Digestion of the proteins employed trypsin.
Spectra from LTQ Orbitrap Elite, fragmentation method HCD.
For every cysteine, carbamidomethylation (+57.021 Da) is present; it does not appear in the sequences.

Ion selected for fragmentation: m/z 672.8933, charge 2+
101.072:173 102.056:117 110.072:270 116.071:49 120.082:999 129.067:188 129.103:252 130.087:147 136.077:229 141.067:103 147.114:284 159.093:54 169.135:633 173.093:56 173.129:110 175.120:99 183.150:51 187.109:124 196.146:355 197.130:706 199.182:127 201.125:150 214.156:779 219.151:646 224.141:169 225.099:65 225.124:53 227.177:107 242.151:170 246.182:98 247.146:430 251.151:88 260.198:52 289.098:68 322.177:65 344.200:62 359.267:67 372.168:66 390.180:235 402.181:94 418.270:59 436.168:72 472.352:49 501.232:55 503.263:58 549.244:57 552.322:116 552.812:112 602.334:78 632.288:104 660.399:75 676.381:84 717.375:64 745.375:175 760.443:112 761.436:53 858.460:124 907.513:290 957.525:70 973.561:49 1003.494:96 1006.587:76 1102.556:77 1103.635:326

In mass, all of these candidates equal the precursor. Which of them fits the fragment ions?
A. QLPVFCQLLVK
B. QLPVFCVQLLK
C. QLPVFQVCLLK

A = QLPVFCQLLVK.

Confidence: 99%
Peak assignments: 101.072 a1, 120.082 imm F, 129.103 y1-H2O, 130.087 y1-NH3, 147.114 y1, 214.156 a2, 224.141 b2-H2O, 225.124 b2-NH3, 242.151 b2, 246.182 y2, 322.177 b3-NH3, 344.200 int. PVF, 359.267 y3, 402.181 int. CQL, 436.168 int. FCQ, 472.352 y4, 552.322 y9²⁺, 632.288 int. PVFCQ, 717.375 a6, 745.375 b6, 760.443 y6, 907.513 y7, 1006.587 y8, 1103.635 y9